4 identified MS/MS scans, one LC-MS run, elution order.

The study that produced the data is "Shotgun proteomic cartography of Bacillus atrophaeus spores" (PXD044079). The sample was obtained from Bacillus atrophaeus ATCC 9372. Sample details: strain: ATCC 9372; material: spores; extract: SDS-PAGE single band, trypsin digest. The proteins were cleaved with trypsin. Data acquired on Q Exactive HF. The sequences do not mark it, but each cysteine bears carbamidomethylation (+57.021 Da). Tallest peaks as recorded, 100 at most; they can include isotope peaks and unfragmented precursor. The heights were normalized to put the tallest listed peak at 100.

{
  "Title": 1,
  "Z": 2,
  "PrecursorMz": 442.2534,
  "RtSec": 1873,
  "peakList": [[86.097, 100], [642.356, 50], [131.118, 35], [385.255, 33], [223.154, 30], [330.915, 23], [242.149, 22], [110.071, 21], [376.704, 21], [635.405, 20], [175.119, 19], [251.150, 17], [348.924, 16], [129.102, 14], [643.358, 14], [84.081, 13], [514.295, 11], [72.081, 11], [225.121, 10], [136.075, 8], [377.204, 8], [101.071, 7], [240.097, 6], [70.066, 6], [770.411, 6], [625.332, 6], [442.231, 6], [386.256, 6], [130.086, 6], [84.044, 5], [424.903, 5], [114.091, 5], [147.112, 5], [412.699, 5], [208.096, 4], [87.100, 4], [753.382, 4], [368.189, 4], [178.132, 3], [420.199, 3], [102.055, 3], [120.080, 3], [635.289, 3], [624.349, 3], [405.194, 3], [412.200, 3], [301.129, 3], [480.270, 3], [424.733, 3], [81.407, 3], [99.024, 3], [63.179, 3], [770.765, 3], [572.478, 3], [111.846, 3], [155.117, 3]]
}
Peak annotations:
mz,ion
175.119,y1 +R
385.255,y3 +PL
514.295,y4 +E
642.356,y5 +Q
770.411,y6 +Q
242.149,b2 +LQ
624.349,y5-H2O
625.332,y5-NH3
753.382,y6-NH3
376.704,y6-H2O++
225.121,b2-NH3
70.066,P immonium
84.044,E-H2O immonium
86.097,L/I immonium
101.071,Q immonium
102.055,E immonium
87.100,L/I immonium isotope
377.204,y6-H2O++ isotope
386.256,y3 isotope
643.358,y5 isotope
Proposed peptide: LQQEPLR (99%)
Mods: none
Calculated monoisotopic mass: 882.4923 Da
Protein's organism: Bacillus atrophaeus
Precursor neutral mass: 882.492 Da

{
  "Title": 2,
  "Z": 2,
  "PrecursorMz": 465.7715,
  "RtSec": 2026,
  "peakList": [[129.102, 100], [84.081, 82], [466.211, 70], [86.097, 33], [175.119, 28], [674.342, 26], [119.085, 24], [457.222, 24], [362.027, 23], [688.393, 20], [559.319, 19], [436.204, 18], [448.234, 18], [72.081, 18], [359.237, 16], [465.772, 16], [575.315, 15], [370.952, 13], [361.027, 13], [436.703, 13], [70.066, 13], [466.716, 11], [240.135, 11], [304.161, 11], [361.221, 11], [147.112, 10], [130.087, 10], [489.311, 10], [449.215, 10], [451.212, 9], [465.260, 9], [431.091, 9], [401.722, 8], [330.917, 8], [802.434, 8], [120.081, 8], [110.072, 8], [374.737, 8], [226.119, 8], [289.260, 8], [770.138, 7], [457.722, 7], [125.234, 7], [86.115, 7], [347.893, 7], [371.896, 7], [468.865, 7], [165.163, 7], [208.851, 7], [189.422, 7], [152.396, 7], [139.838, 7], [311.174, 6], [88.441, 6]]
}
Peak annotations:
mz,ion
175.119,y1 +R
359.237,y3 +AI
575.315,y5 +TD
688.393,y6 +I
802.434,y7 +N
401.722,y7++
226.119,b2-NH3
465.772,p++
84.081,K-NH3 immonium
86.097,L/I immonium
Proposed peptide: KNITDAIR (99%)
Mods: none
Calculated monoisotopic mass: 929.5294 Da
Protein's organism: Bacillus atrophaeus
Precursor neutral mass: 929.528 Da

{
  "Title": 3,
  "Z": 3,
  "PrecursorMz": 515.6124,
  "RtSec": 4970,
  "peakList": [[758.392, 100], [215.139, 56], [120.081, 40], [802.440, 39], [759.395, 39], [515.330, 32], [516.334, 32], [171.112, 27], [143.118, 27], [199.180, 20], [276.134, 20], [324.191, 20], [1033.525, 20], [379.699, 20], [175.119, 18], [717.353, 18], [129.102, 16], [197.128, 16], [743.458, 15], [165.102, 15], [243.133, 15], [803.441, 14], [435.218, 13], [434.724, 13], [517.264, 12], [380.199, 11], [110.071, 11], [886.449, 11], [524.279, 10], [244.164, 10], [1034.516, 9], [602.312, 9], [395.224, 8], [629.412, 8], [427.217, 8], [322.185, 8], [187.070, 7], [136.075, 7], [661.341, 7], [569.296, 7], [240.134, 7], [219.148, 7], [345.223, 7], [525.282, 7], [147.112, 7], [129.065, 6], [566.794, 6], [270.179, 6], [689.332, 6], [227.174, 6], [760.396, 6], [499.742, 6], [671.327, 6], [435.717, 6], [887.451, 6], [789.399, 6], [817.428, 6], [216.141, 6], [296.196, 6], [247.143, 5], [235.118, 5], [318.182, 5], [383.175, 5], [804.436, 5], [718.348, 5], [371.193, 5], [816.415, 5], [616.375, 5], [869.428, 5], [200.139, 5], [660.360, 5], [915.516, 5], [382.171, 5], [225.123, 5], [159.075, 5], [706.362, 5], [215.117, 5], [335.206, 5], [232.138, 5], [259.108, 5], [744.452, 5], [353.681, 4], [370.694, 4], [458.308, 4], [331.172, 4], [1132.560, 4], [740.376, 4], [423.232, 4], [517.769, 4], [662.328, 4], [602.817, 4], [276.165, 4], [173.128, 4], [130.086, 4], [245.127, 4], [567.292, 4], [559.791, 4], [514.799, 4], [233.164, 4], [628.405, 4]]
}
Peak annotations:
mz,ion
175.119,y1 +R
276.165,y2 +T
423.232,y3 +F
524.279,y4 +T
661.341,y5 +H
331.172,y5++
758.392,y6 +P
379.699,y6++
886.449,y7 +Q
1033.525,y8 +F
517.264,y8++
566.794,y9++ +V
602.312,y10++ +A
243.133,b2 +EI
740.376,y6-H2O
370.694,y6-H2O++
371.193,y6-NH3++
869.428,y7-NH3
434.724,y7-H2O++
435.218,y7-NH3++
225.123,b2-H2O
324.191,b3-H2O
395.224,b4-H2O
215.139,a2
143.118,int(VA-CO)
171.112,int(VA)
219.148,int(VF-CO)
235.118,int(PH)
247.143,int(VF)
270.179,int(VAV)
276.134,int(FQ)
318.182,int(AVF)
110.071,H immonium
120.081,F immonium
216.141,a2 isotope
380.199,y6++ isotope
435.717,y7-NH3++ isotope
517.769,y8++ isotope
525.282,y4 isotope
567.292,y9++ isotope
602.817,y10++ isotope
759.395,y6 isotope
760.396,y6 2nd isotope
887.451,y7 isotope
Proposed peptide: EIVAVFQPHTFTR (99%)
Mods: none
Calculated monoisotopic mass: 1543.8147 Da
Protein's organism: Bacillus atrophaeus
Precursor neutral mass: 1543.815 Da

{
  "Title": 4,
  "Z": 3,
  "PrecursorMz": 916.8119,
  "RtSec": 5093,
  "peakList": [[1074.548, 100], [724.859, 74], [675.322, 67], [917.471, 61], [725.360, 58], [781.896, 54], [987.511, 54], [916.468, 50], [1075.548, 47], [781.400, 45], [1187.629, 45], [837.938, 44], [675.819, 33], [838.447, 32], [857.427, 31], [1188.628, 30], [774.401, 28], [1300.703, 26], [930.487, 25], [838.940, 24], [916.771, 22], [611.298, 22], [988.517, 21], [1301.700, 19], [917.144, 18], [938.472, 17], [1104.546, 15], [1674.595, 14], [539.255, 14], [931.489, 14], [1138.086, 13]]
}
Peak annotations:
mz,ion
774.401,y6
930.487,y8 +GV
987.511,y9 +G
1074.548,y10 +S
1187.629,y11 +L
1300.703,y12 +L
611.298,b10++
675.322,b11++ +Q
724.859,b12++ +V
781.400,b13++ +L
837.938,b14++ +L
938.472,b17++ +SGG
675.819,b11++ isotope
725.360,b12++ isotope
781.896,b13++ isotope
838.447,b14++ isotope
931.489,y8 isotope
988.517,y9 isotope
1075.548,y10 isotope
1188.628,y11 isotope
1301.700,y12 isotope
Proposed peptide: GLEHEEIRQEQVLLSGGVIQQETR (90%)
Mods: none
Calculated monoisotopic mass: 2747.4202 Da
Protein's organism: Bacillus atrophaeus
Precursor neutral mass: 2747.414 Da